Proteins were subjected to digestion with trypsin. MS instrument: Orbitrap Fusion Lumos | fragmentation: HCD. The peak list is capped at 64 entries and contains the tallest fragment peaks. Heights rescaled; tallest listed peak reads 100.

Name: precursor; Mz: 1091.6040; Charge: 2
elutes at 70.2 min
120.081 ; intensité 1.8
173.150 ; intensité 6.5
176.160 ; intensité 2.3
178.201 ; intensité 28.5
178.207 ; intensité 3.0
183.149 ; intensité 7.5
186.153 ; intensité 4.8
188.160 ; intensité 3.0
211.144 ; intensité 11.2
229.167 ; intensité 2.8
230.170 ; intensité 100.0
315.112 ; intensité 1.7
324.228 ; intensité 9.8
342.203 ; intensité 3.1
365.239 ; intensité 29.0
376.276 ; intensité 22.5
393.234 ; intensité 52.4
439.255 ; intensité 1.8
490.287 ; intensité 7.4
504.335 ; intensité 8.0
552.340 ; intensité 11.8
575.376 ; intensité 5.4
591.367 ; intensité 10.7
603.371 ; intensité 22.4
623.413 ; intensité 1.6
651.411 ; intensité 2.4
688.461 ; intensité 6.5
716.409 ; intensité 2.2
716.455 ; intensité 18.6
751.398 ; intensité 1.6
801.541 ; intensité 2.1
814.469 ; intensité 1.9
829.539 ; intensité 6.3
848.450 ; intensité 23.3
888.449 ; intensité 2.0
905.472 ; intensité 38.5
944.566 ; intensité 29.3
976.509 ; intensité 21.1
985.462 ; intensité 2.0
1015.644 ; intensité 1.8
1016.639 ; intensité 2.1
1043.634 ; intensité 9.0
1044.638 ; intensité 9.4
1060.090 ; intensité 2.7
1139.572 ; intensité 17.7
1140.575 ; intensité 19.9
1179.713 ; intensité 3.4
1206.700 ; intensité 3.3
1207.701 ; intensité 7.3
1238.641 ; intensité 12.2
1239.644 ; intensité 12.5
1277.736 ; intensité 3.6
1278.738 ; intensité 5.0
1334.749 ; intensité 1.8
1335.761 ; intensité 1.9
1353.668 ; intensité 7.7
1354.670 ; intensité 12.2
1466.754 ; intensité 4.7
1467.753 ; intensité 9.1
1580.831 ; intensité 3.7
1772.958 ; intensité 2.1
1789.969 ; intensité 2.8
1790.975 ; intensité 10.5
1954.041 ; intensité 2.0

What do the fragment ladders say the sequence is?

The precursor's neutral mass is 2181.193 Da, given m/z 1091.6040 and charge 2+.

y ions read from the C-terminal end; the starting point is water plus a proton (19.018):
y1 376.276: +357.258 = K(+229.16)
y2 504.335: +128.059 = Q
y3 591.367: +87.032 = S
y4 751.398: +160.031 = C(+57.02)
y5 848.450: +97.052 = P
y6 905.472: +57.022 = G
y7 976.509: +71.037 = A
y8 1139.572: +163.063 = Y
y9 1238.641: +99.069 = V
y10 1353.668: +115.027 = D
y11 1466.754: +113.086 = L/I
y(n) 1789.969: +323.215 = an unassigned stretch
Delta (MH+ - last y): 392.23 = Y with the terminal +229.16

b series read N-terminus first; origin at a proton (1.007):
b1 393.234: +392.227 = Y with the terminal +229.16
b2 490.287: +97.053 = P
b3 603.371: +113.084 = L/I
b4 716.455: +113.084 = L/I
b5 829.539: +113.084 = L/I
b6 944.566: +115.027 = D
b7 1043.634: +99.068 = V
b8 1206.700: +163.066 = Y
b9 1277.736: +71.036 = A
b10 1334.749: +57.013 = G

Spectrum assigned to (tmt)-YPLLLDVYAGPC(cam)SQK(tmt) (calc. 2181.191 Da). These steps cannot tell L from I.

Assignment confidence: near certain, 99%
Labelled peaks: 183.15 (internal PL-CO), 211.14 (internal PL), 230.17 (intact tag), 315.11 (internal GPC(cam)), 324.23 (internal PLL), 342.20 (internal LLD), 365.24 (a1), 376.28 (y1), 393.23 (b1), 490.29 (b2), 504.34 (y2), 552.34 (internal PLLLD), 575.38 (a3), 591.37 (y3), 603.37 (b3), 651.41 (internal PLLLDV), 688.46 (a4), 716.46 (b4), 751.40 (y4), 801.54 (a5), 829.54 (b5), 848.45 (y5), 888.45 (y6-NH3), 905.47 (y6), 944.57 (b6), 976.51 (y7), 1015.64 (a7), 1016.64 (a7+i), 1043.63 (b7), 1044.64 (b7+i), 1139.57 (y8), 1140.58 (y8+i), 1206.70 (b8), 1238.64 (y9), 1239.64 (y9+i), 1277.74 (b9), 1278.74 (b9+i), 1334.75 (b10), 1335.76 (b10+i), 1353.67 (y10), 1354.67 (y10+i), 1466.75 (y11), 1772.96 (y14-NH3), 1789.97 (y14)